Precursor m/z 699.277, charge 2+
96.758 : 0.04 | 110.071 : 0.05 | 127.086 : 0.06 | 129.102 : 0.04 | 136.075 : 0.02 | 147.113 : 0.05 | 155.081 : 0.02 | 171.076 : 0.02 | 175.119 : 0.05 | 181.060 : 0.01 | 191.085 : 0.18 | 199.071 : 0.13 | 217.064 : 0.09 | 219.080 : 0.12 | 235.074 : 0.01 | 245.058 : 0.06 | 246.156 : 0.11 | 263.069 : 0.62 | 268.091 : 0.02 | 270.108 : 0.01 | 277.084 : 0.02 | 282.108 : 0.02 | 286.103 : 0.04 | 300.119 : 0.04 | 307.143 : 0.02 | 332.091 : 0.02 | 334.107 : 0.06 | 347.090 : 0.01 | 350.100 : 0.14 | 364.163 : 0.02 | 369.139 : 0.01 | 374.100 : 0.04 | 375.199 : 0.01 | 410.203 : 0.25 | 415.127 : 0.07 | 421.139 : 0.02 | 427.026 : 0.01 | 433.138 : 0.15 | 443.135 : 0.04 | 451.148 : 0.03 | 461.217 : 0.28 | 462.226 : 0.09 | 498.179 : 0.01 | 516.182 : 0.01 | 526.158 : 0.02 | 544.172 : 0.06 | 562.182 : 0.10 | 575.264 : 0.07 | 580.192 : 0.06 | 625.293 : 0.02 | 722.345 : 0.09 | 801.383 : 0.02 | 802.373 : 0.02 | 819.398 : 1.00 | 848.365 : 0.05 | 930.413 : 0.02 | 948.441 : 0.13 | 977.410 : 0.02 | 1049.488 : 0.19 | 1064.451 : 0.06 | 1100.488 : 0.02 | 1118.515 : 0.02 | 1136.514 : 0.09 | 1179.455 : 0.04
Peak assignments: y1-H2O at 129.102, y1 at 147.113, b2-CH4SO at 155.081, a2 at 191.085, b2 at 219.080, b3-CH4SO at 270.108, y2 at 307.143, b3 at 334.107, y3 at 364.163, b4 at 421.139, y4 at 461.217, y5 at 575.264, y7 at 848.365, y8 at 977.410, y9 at 1064.451, y10 at 1179.455
Top hit: M[Oxidation]ADSESWNPGC[Carbamidomethyl]K [99%]
PTMs: oxidation on M1 and carbamidomethylation on C11
Chemical formula: C56H84N16O22S2
Calculated monoisotopic mass: 1396.5388 Da
Explained intensity: 20%
Bond coverage: 9 of 11
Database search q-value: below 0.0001
Source protein: N-acetyltransferase domain-containing protein (TRIADDRAFT_61619, B3SBH5)
Measured neutral mass: 1396.539 Da
Further peaks fit a co-eluting peptide: M[Oxidation]DSTEPPYSEAR, charge 2, m/z 699.80; its peaks: y1 at 175.119, y2 at 246.156, b2 at 263.069, b3 at 350.100, y3 at 375.199, b4 at 451.148, y4 at 462.226, b5 at 580.192, y5 at 625.293, y6 at 722.345, y7 at 819.398, y8 at 948.441, y9 at 1049.488, y10 at 1136.514

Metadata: The sample originates from Trichoplax sp. H2. Conditions of this sample: material: whole animals. Digestion was done with trypsin. The fragmentation method was HCD, and the measurements were made on Q Exactive.